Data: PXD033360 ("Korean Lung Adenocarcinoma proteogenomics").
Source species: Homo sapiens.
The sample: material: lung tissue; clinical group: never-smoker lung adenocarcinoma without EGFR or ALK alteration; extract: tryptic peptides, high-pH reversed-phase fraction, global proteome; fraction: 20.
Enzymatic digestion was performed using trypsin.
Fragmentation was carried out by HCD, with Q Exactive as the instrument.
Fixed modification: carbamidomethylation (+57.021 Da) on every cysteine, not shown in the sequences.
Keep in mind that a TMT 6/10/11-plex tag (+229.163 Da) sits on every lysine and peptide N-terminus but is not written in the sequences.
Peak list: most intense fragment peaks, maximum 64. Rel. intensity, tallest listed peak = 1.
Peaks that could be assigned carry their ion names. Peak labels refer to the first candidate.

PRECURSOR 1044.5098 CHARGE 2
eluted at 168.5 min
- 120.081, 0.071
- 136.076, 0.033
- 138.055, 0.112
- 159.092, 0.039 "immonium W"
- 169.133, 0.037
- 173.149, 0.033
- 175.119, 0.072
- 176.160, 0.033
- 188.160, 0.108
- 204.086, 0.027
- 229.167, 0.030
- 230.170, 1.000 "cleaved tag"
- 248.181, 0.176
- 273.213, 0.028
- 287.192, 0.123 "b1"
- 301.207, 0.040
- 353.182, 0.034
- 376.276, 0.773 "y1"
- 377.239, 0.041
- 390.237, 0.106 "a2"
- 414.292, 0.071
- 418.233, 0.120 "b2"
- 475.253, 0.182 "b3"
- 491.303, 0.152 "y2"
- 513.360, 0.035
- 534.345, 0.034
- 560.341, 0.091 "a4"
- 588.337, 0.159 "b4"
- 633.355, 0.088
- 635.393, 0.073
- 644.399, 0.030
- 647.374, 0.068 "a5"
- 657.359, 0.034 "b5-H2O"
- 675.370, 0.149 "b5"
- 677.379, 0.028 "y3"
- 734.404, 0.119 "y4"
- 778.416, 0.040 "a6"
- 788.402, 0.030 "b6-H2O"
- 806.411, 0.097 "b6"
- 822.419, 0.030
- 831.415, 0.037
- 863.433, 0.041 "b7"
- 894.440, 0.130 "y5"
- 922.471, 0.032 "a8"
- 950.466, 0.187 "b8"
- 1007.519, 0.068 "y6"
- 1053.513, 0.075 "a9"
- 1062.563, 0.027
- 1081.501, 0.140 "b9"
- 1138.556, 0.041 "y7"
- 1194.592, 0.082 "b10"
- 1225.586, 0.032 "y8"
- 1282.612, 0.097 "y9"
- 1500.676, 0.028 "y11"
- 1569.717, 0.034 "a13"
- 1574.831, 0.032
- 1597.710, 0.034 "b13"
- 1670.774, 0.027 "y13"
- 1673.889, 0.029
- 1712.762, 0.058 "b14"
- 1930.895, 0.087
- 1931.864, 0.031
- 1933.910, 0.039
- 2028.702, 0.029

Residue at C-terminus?
Lysine, symbol K.

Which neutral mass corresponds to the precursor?
Subtract 1.00728 from the m/z and multiply the result by 2: 2087.005 Da.

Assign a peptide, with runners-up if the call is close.
GMGLSMGSMICGWDK
Match confidence: near certain

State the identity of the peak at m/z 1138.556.
The identity of the m/z 1138.556 peak is y7: the last 7 residues (MICGWDK), charge 1+.